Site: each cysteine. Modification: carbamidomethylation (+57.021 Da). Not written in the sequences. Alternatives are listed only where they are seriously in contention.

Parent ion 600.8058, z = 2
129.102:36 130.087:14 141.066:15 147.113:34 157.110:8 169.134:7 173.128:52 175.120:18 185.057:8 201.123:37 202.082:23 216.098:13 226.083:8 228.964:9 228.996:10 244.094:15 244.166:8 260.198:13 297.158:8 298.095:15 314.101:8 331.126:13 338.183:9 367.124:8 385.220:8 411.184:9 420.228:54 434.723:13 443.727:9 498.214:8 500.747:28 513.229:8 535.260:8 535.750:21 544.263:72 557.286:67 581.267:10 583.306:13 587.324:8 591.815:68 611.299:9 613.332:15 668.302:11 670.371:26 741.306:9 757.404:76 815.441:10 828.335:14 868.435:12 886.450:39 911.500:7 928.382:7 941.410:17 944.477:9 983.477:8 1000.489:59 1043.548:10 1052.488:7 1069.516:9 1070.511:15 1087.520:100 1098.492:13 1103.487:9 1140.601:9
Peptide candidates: no peptide assigned

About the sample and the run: Digestion: trypsin. MS/MS on Orbitrap Exploris 480, fragmentation by HCD.